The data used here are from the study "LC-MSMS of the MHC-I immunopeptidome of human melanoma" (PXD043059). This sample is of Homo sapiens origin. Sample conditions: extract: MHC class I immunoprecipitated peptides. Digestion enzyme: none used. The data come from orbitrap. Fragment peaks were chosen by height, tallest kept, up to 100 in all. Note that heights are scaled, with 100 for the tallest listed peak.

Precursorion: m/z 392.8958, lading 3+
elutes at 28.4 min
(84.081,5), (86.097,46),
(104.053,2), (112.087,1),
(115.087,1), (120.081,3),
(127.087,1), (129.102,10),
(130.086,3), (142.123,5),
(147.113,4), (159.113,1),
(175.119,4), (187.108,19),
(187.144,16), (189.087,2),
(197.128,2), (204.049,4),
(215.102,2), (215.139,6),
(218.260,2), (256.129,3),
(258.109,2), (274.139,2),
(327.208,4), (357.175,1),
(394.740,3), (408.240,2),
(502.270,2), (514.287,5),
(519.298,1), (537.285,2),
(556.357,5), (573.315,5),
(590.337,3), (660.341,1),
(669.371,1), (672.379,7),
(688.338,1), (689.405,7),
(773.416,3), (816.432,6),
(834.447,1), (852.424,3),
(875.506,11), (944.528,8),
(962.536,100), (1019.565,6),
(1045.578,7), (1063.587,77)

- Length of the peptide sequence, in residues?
  Length: 11 residues.

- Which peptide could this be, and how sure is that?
  ITSSVVASRTR 99%

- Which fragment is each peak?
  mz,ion
175.119,y1 +R
519.298,y4 +SRT
590.337,y5 +A
689.405,y6 +V
394.740,y7++ +V
875.506,y8 +S
962.536,y9 +S
1063.587,y10 +T
215.139,b2 +IT
502.270,y4-NH3
573.315,y5-NH3
672.379,y6-NH3
944.528,y9-H2O
1045.578,y10-H2O
197.128,b2-H2O
187.144,a2
159.113,internal-SV-CO
187.108,internal-SV
189.087,internal-TS
256.129,internal-SSV-H2O
274.139,internal-SSV
86.097,Imm-L/I
112.087,Imm-R-NH3

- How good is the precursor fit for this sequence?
  Against the calculated m/z of 392.8947, the error is +2.8 ppm.

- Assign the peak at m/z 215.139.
  Ion: b2. m/z: 215.139. Corresponds to the first 2 residues (IT), charge 1+.

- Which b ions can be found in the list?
  b2.